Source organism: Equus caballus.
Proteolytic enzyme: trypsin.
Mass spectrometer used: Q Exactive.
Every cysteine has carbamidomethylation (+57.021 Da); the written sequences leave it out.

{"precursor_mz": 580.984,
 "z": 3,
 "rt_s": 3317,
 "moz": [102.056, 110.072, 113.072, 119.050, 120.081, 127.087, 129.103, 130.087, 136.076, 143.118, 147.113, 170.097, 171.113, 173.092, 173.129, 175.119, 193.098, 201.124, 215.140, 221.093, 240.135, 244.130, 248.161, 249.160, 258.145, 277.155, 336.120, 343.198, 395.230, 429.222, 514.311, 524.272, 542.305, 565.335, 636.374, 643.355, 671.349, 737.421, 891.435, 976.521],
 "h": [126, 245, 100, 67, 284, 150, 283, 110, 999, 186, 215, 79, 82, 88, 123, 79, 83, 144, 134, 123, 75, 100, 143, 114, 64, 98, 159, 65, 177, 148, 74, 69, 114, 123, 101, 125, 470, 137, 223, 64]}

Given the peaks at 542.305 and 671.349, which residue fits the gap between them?
The spacing of 129.044 matches glutamate (E), whose residue mass is 129.043.

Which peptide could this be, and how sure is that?
RANSLEYGLTAAVFTK
Confidence: 0.99
Competing matches: none found

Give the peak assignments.
136.076 = imm. Y | 671.349 = b_6+ | 120.081 = imm. F | 129.103 = y_1-H2O+ | 891.435 = b_8+ | 147.113 = y_1+ | 143.118 = internal GL-CO | 395.230 = y_3+ | 429.222 = b_4+ | 201.124 = internal SL | 248.161 = y_2+ | 737.421 = y_7+ | 215.140 = internal LT | 102.056 = imm. E | 643.355 = a_6+ | 173.129 = internal SL-CO | 221.093 = internal YG | 565.335 = y_5+ | 542.305 = b_5+ | 130.087 = y_1-NH3+ | 636.374 = y_6+ | 244.130 = internal TAA | 173.092 = internal TA | 193.098 = internal YG-CO | 171.113 = internal GL | 514.311 = a_5+ | 343.198 = internal GLTA

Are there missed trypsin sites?
Count: 1. Location: after R1.